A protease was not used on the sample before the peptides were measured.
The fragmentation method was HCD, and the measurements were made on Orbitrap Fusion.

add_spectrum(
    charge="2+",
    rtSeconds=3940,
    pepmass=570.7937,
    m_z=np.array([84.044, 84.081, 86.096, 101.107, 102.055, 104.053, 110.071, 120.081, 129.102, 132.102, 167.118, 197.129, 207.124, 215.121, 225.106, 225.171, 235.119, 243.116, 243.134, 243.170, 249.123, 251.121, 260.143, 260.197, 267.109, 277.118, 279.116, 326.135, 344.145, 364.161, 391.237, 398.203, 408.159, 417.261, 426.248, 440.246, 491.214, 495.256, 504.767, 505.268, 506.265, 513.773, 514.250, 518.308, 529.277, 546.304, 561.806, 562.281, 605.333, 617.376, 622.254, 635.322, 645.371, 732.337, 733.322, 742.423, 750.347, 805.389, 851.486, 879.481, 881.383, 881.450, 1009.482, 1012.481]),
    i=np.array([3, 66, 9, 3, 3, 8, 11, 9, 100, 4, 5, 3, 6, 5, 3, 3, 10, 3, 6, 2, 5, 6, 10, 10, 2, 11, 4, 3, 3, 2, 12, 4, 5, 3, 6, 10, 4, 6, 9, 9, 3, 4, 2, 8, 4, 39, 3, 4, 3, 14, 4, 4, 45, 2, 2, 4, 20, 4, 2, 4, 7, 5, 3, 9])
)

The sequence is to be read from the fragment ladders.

With m/z 570.7937 and charge 2+, the precursor has a neutral mass of 1139.573 Da.

y series read C-terminus first; origin at water plus a proton (19.018):
y1 132.102: +113.084 = L/I
y2 260.197: +128.095 = K
y3 391.237: +131.040 = M
y4 506.265: +115.028 = D
y5 605.333: +99.068 = V
y7 881.450: +276.117 = tentatively E + F, order unknown
y8 1012.481: +131.031 = M
Last y ion to whole peptide (MH+): 128.10 = K

b ladder (N-terminus first), start = proton (1.007):
b2 260.143: +259.136 = tentatively K + M, order unknown
b? 635.322: +375.179 = a stretch that the mass alone does not identify
b? 750.347: +115.025 = D
b? 881.383: +131.036 = M
b? 1009.482: +128.099 = K
Gap from the last b ion to MH+ - H2O: 113.09 = L/I

Putting the steps together: KM{276.117}VDMKL. This is not a full sequence. Read L as L or I.

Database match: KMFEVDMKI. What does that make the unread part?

276.117 Da is FE, whose residues add up to 276.111.
The whole peptide comes to 1139.572 Da, against 1139.573 measured.

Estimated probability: 0.99
Assignments: immonium K-NH3 84.081 | b(6) 750.347 | y(3) 391.237 | b(2) 260.143 | y(2) 260.197 | immonium L/I 86.096 | immonium F 120.081 | y(8) 1012.481 | immonium M 104.053 | b(7) 881.383 | y(7) 881.450 | int MFE 408.159 | parent-NH3++ 562.281 | y(1) 132.102 | int FEVD 491.214 | b(5) 635.322 | a(1) 101.107 | y(4) 506.265 | immonium E 102.055 | y(5) 605.333 | int EVD-H2O 326.135 | b(2)-NH3 243.116 | b(8) 1009.482 | int EVD 344.145 | immonium E-H2O 84.044 | b(6)-NH3 733.322 | b(6)-H2O 732.337 | y(2)-NH3 243.170
Likely also present: RLFEVPHEL (2+), giving y(3) 398.203 | b(3) 417.261 | y(4) 495.256 | b(4) 546.304 | b(5) 645.371 | b(6) 742.423 | b(7) 879.481